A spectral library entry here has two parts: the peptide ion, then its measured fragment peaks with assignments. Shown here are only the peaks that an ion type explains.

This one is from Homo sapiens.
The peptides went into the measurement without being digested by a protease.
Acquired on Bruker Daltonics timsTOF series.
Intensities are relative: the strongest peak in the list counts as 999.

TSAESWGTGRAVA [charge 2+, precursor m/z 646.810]
peak_mz:260.119 | h:29 | assignment:b3
peak_mz:361.166 | h:51 | assignment:a4
peak_mz:375.144 | h:45 | assignment:int. SAES
peak_mz:389.162 | h:115 | assignment:b4
peak_mz:416.260 | h:64 | assignment:y4
peak_mz:458.180 | h:31 | assignment:b5-H2O
peak_mz:473.276 | h:109 | assignment:y5
peak_mz:476.195 | h:93 | assignment:b5
peak_mz:543.762 | h:51 | assignment:b11-H2O^2
peak_mz:574.328 | h:203 | assignment:y6
peak_mz:593.281 | h:41 | assignment:b12-H2O^2
peak_mz:602.281 | h:73 | assignment:b12^2
peak_mz:613.333 | h:52 | assignment:y7-H2O
peak_mz:631.347 | h:999 | assignment:y7
peak_mz:634.273 | h:30 | assignment:a6
peak_mz:644.264 | h:135 | assignment:b6-H2O
peak_mz:662.275 | h:60 | assignment:b6
peak_mz:701.289 | h:65 | assignment:b7-H2O
peak_mz:719.290 | h:33 | assignment:b7
peak_mz:800.402 | h:42 | assignment:y8-NH3
peak_mz:802.322 | h:42 | assignment:b8-H2O
peak_mz:817.427 | h:640 | assignment:y8
peak_mz:820.353 | h:20 | assignment:b8
peak_mz:886.442 | h:52 | assignment:y9-H2O
peak_mz:904.460 | h:803 | assignment:y9
peak_mz:1015.487 | h:91 | assignment:b10-H2O
peak_mz:1033.495 | h:409 | assignment:b10
peak_mz:1087.463 | h:24 | assignment:b11-NH3
peak_mz:1087.520 | h:131 | assignment:y11-NH3
peak_mz:1104.535 | h:630 | assignment:b11
peak_mz:1191.582 | h:24 | assignment:y12
Match probability: 99%